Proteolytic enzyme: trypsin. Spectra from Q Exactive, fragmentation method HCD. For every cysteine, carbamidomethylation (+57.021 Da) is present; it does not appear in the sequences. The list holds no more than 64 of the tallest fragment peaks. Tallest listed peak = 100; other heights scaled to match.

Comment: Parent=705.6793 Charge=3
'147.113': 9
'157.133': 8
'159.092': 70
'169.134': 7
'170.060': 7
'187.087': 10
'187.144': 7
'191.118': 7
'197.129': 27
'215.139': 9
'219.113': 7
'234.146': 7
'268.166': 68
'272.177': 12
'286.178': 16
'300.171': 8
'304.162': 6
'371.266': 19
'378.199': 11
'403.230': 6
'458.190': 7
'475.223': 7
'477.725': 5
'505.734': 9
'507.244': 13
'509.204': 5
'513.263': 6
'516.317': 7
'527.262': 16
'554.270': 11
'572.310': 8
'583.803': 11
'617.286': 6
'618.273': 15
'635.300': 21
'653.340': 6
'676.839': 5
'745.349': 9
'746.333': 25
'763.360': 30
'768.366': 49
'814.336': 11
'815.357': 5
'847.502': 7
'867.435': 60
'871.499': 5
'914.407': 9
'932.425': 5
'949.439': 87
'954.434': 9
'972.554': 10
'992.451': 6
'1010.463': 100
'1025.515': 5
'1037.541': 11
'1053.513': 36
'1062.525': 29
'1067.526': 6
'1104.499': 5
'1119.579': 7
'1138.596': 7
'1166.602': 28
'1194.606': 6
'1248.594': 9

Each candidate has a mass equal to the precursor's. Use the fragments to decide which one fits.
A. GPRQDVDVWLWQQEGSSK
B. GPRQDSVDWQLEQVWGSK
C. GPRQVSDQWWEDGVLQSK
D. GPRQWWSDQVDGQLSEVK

Select A (GPRQDVDVWLWQQEGSSK).

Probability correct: 0.99
Peak assignments:
m/z 949.439: y8
m/z 159.092: imm W
m/z 867.435: b8
m/z 768.366: b7
m/z 1053.513: b9
m/z 763.360: y7
m/z 1062.525: y9
m/z 1166.602: b10
m/z 746.333: y7-NH3
m/z 635.300: y6
m/z 527.262: b9 2+
m/z 618.273: y6-NH3
m/z 507.244: y5
m/z 272.177: internal WL-CO
m/z 378.199: y4
m/z 583.803: b10 2+
m/z 554.270: b5
m/z 147.113: y1
m/z 745.349: y7-H2O
m/z 1248.594: y10
m/z 300.171: internal WL
m/z 458.190: internal QDVD
m/z 475.223: y8 2+
m/z 234.146: y2
m/z 1138.596: a10
m/z 653.340: b6
m/z 617.286: y6-H2O
m/z 1025.515: a9
m/z 676.839: b11 2+